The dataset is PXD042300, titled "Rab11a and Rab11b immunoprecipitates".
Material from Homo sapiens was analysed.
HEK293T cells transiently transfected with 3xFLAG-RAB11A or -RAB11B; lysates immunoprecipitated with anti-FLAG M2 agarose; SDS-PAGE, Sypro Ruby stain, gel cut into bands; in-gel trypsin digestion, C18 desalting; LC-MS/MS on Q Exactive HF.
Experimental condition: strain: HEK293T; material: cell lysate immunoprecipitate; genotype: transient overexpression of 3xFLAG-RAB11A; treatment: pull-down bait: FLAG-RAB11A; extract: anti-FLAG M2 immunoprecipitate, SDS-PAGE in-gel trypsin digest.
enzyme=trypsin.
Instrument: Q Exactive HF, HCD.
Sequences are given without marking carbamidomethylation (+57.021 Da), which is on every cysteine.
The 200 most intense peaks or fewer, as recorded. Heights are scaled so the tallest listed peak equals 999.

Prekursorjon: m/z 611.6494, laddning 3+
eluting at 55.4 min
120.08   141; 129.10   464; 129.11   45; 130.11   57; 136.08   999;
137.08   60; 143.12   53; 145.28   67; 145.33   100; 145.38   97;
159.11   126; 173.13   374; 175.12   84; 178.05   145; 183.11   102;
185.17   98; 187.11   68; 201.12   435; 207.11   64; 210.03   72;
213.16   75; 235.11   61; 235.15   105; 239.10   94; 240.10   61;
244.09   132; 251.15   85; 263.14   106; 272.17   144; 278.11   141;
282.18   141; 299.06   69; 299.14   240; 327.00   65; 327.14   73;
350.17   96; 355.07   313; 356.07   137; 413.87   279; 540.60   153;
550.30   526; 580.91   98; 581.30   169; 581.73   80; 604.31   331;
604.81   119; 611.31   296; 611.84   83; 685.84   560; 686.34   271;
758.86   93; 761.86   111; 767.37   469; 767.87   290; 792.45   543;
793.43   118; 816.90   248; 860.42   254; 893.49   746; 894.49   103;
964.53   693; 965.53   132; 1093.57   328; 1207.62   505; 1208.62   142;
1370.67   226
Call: unassigned
Precursor neutral mass: 1831.926 Da